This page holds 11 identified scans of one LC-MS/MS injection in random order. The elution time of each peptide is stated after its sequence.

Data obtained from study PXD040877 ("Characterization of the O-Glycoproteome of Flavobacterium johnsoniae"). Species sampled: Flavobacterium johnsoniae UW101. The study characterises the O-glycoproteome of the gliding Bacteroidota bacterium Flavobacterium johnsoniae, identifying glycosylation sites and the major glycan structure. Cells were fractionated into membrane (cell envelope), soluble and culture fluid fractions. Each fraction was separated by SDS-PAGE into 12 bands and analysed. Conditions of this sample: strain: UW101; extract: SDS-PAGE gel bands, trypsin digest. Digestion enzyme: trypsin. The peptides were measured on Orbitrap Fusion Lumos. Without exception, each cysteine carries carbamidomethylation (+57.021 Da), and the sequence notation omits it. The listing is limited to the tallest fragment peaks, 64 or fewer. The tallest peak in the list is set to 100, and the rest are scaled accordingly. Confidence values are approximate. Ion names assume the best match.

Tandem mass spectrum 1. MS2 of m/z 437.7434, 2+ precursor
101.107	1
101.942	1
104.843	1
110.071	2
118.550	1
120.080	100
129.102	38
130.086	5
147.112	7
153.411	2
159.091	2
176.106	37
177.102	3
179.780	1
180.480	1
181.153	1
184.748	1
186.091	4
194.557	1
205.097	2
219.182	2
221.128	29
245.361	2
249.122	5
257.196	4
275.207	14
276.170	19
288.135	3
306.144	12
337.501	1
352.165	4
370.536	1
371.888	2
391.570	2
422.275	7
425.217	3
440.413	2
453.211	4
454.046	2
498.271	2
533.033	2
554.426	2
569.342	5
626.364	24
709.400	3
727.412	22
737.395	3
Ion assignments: {"147.112": "y1", "275.207": "y2", "422.275": "y3", "569.342": "y4", "626.364": "y5", "727.412": "y6", "249.122": "b2", "306.144": "b3", "453.211": "b4", "129.102": "y1-H2O", "130.086": "y1-NH3", "257.196": "y2-H2O", "709.400": "y6-H2O", "288.135": "b3-H2O", "221.128": "a2", "425.217": "a4", "177.102": "internal GF-CO", "205.097": "internal GF", "276.170": "internal FK", "352.165": "internal GFF", "101.107": "K immonium", "120.080": "F immonium"}
Candidates:
1) FTGFFKK (0.99)
Retention time: 27.4 min

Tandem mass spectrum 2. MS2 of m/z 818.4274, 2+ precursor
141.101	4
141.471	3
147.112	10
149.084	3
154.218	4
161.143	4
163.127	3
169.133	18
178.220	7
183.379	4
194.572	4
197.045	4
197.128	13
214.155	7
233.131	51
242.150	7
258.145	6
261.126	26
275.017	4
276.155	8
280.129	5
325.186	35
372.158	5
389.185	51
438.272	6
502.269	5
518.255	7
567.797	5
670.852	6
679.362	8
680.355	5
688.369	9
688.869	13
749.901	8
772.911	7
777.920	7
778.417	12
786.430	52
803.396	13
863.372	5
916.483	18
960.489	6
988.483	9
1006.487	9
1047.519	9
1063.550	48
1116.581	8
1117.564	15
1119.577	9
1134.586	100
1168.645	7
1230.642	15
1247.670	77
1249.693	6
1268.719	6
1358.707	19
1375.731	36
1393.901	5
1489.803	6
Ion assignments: {"147.112": "y1", "276.155": "y2", "518.255": "y4", "803.396": "y6", "916.483": "y7", "1063.550": "y8", "1134.586": "y9", "567.797": "y9^2+", "1247.670": "y10", "1375.731": "y11", "688.369": "y11^2+", "261.126": "b2", "389.185": "b3", "502.269": "b4", "258.145": "y2-H2O", "1116.581": "y9-H2O", "1117.564": "y9-NH3", "1230.642": "y10-NH3", "1358.707": "y11-NH3", "679.362": "y11-H2O^2+", "197.128": "b2-CH4SO", "325.186": "b3-CH4SO", "372.158": "b3-NH3", "438.272": "b4-CH4SO", "1168.645": "b10-CH4SO", "233.131": "a2", "786.430": "parent-CH4SO^2+", "214.155": "internal LQ-CO", "242.150": "internal LQ", "688.869": "y11^2+ iso1"}
Candidates:
1) M[Oxidation]LQIAFIRENQEK (0.99)
Retention time: 33.1 min

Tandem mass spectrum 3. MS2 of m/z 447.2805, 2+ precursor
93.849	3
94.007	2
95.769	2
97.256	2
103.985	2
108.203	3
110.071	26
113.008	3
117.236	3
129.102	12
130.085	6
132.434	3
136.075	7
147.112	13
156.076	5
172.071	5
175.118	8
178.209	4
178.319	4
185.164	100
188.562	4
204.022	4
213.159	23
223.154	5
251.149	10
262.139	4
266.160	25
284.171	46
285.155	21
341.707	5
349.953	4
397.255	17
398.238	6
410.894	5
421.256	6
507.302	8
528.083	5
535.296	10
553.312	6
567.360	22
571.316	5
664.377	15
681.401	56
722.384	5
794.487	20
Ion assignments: {"147.112": "y1", "284.171": "y2", "397.255": "y3", "567.360": "y5", "681.401": "y6", "794.487": "y7", "213.159": "b2", "129.102": "y1-H2O", "130.085": "y1-NH3", "266.160": "y2-H2O", "664.377": "y6-NH3", "185.164": "a2", "172.071": "internal NG", "223.154": "internal IH-CO", "251.149": "internal IH", "285.155": "internal LNG", "398.238": "internal LNGI", "421.256": "internal GIIH", "110.071": "H immonium"}
Candidates:
1) VLNGIIHK (0.99)
Retention time: 25.8 min

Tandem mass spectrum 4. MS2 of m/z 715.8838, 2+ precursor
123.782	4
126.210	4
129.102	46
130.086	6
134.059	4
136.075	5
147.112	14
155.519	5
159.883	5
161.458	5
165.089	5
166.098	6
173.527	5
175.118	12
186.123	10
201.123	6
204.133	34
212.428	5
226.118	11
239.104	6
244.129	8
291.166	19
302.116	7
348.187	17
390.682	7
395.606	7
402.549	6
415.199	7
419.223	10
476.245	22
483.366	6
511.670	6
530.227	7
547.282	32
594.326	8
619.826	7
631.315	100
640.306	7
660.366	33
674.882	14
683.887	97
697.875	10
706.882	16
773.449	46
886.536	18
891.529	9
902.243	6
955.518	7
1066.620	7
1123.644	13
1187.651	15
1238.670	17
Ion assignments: {"147.112": "y1", "204.133": "y2", "291.166": "y3", "348.187": "y4", "419.223": "y5", "476.245": "y6", "547.282": "y7", "660.366": "y8", "773.449": "y9", "886.536": "y10", "1187.651": "y13", "594.326": "y13^2+", "244.129": "b2", "955.518": "b9", "129.102": "y1-H2O", "130.086": "y1-NH3", "186.123": "y2-H2O", "1066.620": "y12-CH4SO", "1123.644": "y13-CH4SO", "1238.670": "y14-CH4SO", "226.118": "b2-H2O", "640.306": "b6-H2O", "891.529": "b9-CH4SO", "683.887": "parent-CH4SO^2+", "706.882": "parent-H2O^2+", "302.116": "internal GPM[Oxidation]", "415.199": "internal GPM[Oxidation]I"}
Candidates:
1) KDGPM[Oxidation]IIIAGAGSGK (0.99)
Retention time: 27.9 min

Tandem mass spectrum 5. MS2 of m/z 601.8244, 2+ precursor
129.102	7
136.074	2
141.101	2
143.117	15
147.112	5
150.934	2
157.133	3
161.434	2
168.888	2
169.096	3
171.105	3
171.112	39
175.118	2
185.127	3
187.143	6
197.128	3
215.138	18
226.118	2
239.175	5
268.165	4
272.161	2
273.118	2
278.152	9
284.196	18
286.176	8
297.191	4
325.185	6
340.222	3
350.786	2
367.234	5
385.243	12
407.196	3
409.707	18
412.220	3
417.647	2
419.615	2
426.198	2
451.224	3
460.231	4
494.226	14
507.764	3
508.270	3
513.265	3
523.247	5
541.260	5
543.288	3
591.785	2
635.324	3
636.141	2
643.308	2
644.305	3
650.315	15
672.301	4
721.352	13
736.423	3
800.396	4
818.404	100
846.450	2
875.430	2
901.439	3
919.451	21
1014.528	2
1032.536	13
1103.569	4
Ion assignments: {"147.112": "y1", "278.152": "y2", "407.196": "y3", "494.226": "y4", "650.315": "y6", "721.352": "y7", "818.404": "y8", "409.707": "y8^2+", "919.451": "y9", "460.231": "y9^2+", "1032.536": "y10", "1103.569": "y11", "171.112": "b2", "284.196": "b3", "385.243": "b4", "129.102": "y1-H2O", "800.396": "y8-H2O", "901.439": "y9-H2O", "451.224": "y9-H2O^2+", "1014.528": "y10-H2O", "507.764": "y10-H2O^2+", "543.288": "y11-H2O^2+", "367.234": "b4-H2O", "143.117": "a2", "141.101": "internal PA-CO", "157.133": "internal AL-CO", "169.096": "internal PA", "185.127": "internal AL", "187.143": "internal LT-CO", "197.128": "internal LT-H2O", "215.138": "internal LT", "226.118": "internal PAG", "268.165": "internal ALT-H2O", "286.176": "internal ALT", "325.185": "internal PAGV", "412.220": "internal PAGVS", "541.260": "internal PAGVSE", "508.270": "y10-H2O^2+ iso1"}
Candidates:
1) VALTPAGVSEMK (0.99)
Retention time: 33.6 min

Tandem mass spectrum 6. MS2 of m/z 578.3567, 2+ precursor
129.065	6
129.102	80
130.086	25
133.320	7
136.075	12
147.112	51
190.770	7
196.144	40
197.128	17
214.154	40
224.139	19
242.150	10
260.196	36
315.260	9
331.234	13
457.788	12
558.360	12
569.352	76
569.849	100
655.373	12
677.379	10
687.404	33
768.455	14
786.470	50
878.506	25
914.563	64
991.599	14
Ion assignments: {"147.112": "y1", "260.196": "y2", "331.234": "y3", "558.360": "y5", "687.404": "y6", "786.470": "y7", "914.563": "y8", "457.788": "y8^2+", "242.150": "b2", "129.102": "y1-H2O", "130.086": "y1-NH3", "768.455": "y7-H2O", "224.139": "b2-H2O", "878.506": "b8-H2O", "991.599": "b9-H2O", "214.154": "a2", "569.352": "parent-H2O^2+", "569.849": "parent-NH3^2+"}
Candidates:
1) QIKVENLAIK (0.99)
Retention time: 29.7 min

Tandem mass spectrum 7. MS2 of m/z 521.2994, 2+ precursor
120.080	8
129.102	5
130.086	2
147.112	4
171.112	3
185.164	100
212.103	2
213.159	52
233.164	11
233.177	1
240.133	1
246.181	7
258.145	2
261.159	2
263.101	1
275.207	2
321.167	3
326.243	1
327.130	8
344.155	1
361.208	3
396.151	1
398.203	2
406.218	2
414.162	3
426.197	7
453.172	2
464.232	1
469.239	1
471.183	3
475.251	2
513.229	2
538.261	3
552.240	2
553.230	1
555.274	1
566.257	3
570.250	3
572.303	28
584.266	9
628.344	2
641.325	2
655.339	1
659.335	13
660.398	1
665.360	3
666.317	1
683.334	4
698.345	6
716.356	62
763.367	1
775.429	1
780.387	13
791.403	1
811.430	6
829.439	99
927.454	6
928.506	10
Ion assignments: {"147.112": "y1", "246.181": "y2", "361.208": "y3", "475.251": "y4", "572.303": "y5", "659.335": "y6", "716.356": "y7", "829.439": "y8", "928.506": "y9", "213.159": "b2", "326.243": "b3", "129.102": "y1-H2O", "130.086": "y1-NH3", "555.274": "y5-NH3", "641.325": "y6-H2O", "321.167": "y6-H2O^2+", "698.345": "y7-H2O", "811.430": "y8-H2O", "406.218": "y8-H2O^2+", "185.164": "a2", "171.112": "internal IG", "212.103": "internal PN", "240.133": "internal IGS-H2O", "258.145": "internal IGS", "327.130": "internal PND", "414.162": "internal SPND", "426.197": "internal PNDV"}
Candidates:
1) IVIGSPNDVK (0.99)
Retention time: 29.1 min

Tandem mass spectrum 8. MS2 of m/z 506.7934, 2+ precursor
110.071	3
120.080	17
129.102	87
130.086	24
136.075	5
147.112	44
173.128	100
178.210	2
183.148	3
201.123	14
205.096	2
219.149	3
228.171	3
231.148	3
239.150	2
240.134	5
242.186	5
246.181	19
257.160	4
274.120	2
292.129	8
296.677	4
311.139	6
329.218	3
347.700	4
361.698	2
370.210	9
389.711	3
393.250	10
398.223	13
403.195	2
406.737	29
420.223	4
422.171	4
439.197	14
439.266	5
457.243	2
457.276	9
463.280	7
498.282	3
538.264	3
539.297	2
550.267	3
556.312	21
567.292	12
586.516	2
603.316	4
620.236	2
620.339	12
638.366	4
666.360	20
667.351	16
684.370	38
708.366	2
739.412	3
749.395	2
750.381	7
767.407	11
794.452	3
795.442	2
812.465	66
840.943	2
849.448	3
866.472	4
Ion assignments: {"147.112": "y1", "246.181": "y2", "393.250": "y3", "556.312": "y4", "684.370": "y5", "812.465": "y6", "406.737": "y6^2+", "463.280": "y7^2+", "201.123": "b2", "329.218": "b3", "457.276": "b4", "620.339": "b5", "767.407": "b6", "866.472": "b7", "129.102": "y1-H2O", "130.086": "y1-NH3", "228.171": "y2-H2O", "667.351": "y5-NH3", "795.442": "y6-NH3", "398.223": "y6-NH3^2+", "439.266": "b4-H2O", "603.316": "b5-NH3", "749.395": "b6-H2O", "750.381": "b6-NH3", "849.448": "b7-NH3", "173.128": "a2", "739.412": "a6", "498.282": "parent-NH3^2+", "242.186": "internal LK", "257.160": "internal KQ", "292.129": "internal QY", "311.139": "internal YF", "420.223": "internal KQY", "439.197": "internal QYF", "538.264": "internal QYFV", "567.292": "internal KQYF", "120.080": "F immonium", "136.075": "Y immonium"}
Candidates:
1) SLKQYFVK (0.99)
Retention time: 27.7 min

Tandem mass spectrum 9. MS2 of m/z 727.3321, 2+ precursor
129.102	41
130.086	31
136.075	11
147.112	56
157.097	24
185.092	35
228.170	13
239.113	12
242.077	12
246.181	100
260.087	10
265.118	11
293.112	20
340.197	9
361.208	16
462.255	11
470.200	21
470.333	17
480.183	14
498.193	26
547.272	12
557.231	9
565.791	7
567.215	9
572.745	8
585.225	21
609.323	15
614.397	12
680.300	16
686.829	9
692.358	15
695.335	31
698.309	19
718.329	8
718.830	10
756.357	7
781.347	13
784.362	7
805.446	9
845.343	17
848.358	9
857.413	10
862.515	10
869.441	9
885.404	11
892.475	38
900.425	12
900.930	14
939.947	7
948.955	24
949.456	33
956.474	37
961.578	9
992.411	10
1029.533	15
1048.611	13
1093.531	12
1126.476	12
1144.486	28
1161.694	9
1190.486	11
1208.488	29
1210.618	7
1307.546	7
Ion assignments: {"147.112": "y1", "246.181": "y2", "361.208": "y3", "462.255": "y4", "609.323": "y5", "756.357": "y6", "869.441": "y7", "956.474": "y8", "1093.531": "y9", "547.272": "y9^2+", "260.087": "b3", "498.193": "b5", "585.225": "b6", "293.112": "b6^2+", "698.309": "b7", "845.343": "b8", "992.411": "b9", "1208.488": "b11", "1307.546": "b12", "129.102": "y1-H2O", "130.086": "y1-NH3", "228.170": "y2-H2O", "692.358": "y6-CH4SO", "805.446": "y7-CH4SO", "892.475": "y8-CH4SO", "1029.533": "y9-CH4SO", "242.077": "b3-H2O", "480.183": "b5-H2O", "567.215": "b6-H2O", "680.300": "b7-H2O", "781.347": "b8-CH4SO", "1144.486": "b11-CH4SO", "1190.486": "b11-H2O", "470.200": "a5", "557.231": "a6", "695.335": "parent-CH4SO^2+", "718.329": "parent-H2O^2+", "239.113": "internal TH", "718.830": "parent-H2O^2+ iso1"}
Candidates:
1) GSDTHSLM[Oxidation]FTDVK (0.99)
Retention time: 28.4 min

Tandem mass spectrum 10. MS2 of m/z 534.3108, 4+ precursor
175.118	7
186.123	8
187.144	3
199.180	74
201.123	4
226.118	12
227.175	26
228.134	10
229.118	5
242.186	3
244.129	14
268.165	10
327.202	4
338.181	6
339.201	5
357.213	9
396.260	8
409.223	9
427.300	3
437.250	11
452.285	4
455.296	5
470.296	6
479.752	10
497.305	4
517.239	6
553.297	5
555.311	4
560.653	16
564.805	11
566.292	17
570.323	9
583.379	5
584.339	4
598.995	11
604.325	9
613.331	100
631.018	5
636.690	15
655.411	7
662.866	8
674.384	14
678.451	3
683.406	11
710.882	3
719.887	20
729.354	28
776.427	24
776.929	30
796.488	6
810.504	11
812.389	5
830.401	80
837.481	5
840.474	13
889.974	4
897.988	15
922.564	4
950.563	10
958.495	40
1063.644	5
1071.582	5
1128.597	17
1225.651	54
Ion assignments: {"175.118": "y1", "338.181": "y2", "437.250": "y3", "566.292": "y4", "729.354": "y5", "830.401": "y6", "958.495": "y7", "479.752": "y7^2+", "1071.582": "y8", "1128.597": "y9", "564.805": "y9^2+", "1225.651": "y10", "613.331": "y10^2+", "409.223": "y10^3+", "662.866": "y11^2+", "719.887": "y12^2+", "776.427": "y13^2+", "840.474": "y14^2+", "560.653": "y14^3+", "897.988": "y15^2+", "598.995": "y15^3+", "636.690": "y16^3+", "674.384": "y17^3+", "227.175": "b2", "583.379": "b5", "810.504": "b7", "1063.644": "b10", "812.389": "y6-H2O", "604.325": "y10-H2O^2+", "710.882": "y12-H2O^2+", "678.451": "b6-H2O", "199.180": "a2", "201.123": "internal LD-CO", "228.134": "internal IN", "229.118": "internal LD", "242.186": "internal KI", "244.129": "internal DK", "268.165": "internal PGI", "327.202": "internal INV", "357.213": "internal LDK", "396.260": "internal PGIK", "455.296": "internal KINV", "470.296": "internal LLDK", "497.305": "internal PGIKT", "776.929": "y13^2+ iso1"}
Candidates:
1) ILLDKINVPGIKTYEVYR (0.99)
Retention time: 40.9 min

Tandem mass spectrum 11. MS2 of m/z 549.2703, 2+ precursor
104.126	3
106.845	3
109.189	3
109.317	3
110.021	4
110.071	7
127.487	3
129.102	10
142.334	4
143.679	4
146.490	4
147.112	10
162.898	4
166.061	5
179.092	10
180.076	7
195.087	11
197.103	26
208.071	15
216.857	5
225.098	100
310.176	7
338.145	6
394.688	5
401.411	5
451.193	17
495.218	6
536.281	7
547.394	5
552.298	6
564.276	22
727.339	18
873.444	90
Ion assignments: {"147.112": "y1", "310.176": "y2", "552.298": "y4", "873.444": "y7", "225.098": "b2", "338.145": "b6^2+", "394.688": "b7^2+", "129.102": "y1-H2O", "197.103": "a2", "451.193": "internal PSHE", "564.276": "internal PSHEL", "727.339": "internal PSHELY", "110.071": "H immonium"}
Candidates:
1) SHPSHELYK (0.99)
Retention time: 18.6 min